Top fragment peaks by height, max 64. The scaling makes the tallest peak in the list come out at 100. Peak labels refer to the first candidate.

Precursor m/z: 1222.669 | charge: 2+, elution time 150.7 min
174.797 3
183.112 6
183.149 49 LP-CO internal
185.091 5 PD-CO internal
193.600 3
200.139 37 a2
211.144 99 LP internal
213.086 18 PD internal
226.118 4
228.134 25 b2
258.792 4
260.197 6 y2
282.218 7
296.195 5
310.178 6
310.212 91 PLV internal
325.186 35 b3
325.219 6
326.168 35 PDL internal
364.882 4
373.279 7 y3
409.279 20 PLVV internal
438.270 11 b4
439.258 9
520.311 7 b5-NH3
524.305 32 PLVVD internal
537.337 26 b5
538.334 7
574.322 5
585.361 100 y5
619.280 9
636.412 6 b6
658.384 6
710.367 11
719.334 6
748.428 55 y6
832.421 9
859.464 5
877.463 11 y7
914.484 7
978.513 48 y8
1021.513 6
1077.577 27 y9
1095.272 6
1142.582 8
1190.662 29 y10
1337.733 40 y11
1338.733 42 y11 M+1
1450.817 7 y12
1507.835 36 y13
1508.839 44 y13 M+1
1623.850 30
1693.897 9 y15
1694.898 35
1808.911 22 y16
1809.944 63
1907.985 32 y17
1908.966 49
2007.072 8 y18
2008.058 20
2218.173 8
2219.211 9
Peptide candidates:
- NLPLVVDADGLFLVTEYPDLIK (0.99)
PTMs: none; Explained intensity: 74%; Cleavages seen: 17 of 21; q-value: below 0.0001; Precursor neutral mass: 2443.323 Da; Order not shown by the fragments: N1-L2, A8-D9, P18-D19, I21-K22

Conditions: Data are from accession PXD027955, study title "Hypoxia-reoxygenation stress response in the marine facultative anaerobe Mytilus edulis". The biological source of the sample is Mytilus edulis. Proteins were cut into peptides with trypsin. The mass spectrometer used for acquisition was Q Exactive.